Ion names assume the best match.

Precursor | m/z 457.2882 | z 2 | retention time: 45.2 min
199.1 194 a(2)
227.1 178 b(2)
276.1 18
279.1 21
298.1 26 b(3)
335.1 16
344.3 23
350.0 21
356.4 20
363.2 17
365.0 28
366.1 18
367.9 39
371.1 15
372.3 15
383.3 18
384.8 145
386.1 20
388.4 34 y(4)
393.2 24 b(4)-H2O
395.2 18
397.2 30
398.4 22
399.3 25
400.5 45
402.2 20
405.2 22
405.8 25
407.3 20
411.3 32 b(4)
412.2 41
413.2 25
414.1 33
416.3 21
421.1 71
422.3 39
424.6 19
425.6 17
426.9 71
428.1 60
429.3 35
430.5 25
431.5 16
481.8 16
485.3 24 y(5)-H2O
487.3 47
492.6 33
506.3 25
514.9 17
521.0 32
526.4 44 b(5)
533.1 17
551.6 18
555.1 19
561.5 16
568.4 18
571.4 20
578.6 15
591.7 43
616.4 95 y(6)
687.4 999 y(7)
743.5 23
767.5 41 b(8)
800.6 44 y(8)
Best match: LIALDAVAK [medium]
Measured neutral mass: 912.562 Da

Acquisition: The study covers Mus musculus and Rattus norvegicus. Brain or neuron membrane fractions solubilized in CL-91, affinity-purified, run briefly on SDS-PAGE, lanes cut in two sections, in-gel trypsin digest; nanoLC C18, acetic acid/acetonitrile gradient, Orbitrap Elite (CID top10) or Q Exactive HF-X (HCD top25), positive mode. Recorded for this sample: material: brain membrane fraction; treatment: affinity purification with anti-NRX3; method: Orbitrap Elite, CID top10. Digested with trypsin. Spectra were acquired by CID fragmentation. Fragment masses are of low resolution, good to about 0.5 m/z.